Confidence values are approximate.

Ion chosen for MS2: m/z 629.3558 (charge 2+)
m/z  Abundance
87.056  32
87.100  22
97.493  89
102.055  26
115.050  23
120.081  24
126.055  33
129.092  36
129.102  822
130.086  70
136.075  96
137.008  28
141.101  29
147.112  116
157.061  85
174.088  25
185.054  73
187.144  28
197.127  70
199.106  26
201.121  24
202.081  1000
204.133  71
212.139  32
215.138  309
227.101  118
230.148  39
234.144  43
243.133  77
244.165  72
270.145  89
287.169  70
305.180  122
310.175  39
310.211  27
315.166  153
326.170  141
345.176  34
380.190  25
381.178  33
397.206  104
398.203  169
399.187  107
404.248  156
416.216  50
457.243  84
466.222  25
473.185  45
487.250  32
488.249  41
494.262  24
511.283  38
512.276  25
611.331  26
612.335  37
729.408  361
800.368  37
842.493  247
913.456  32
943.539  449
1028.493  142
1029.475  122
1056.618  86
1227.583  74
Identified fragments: Imm-N at 87.06; Imm-E at 102.06; y1-H2O at 129.10; y1-NH3 at 130.09; y1 at 147.11; a2 at 174.09; b2-NH3 at 185.05; int IT-CO at 187.14; int VP at 197.13; int PE-CO at 199.11; b2 at 202.08; int IT at 215.14; int PE at 227.10; y2 at 234.14; a3 at 287.17; y3 at 305.18; int LVP at 310.21; b3 at 315.17; int VPE at 326.17; int PEVA at 397.21; b4-H2O at 398.20; b4-NH3 at 399.19; y4 at 404.25; b4 at 416.22; b5-H2O at 511.28; b6-NH3 at 611.33; y6-H2O at 612.34; y7 at 729.41; y8 at 842.49; y9 at 943.54; y10 at 1056.62
Proposed peptides:
* SNITLVPEVASK [0.99]
Cleavages seen: 8 of 11 | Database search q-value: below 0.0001 | Organism: Macaca mulatta | Measured neutral mass: 1256.697 Da | Residues the ladder does not order: S1-N2, V6-E8

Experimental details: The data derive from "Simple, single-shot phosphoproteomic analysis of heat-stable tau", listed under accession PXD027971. Organisms in this study: Macaca mulatta and Rattus norvegicus. Sample details: material: dorsolateral prefrontal cortex; time: 7 years of age; age group: young; extract: heat-stable fraction, total lysate (unenriched). Digest: trypsin. Run on Q Exactive.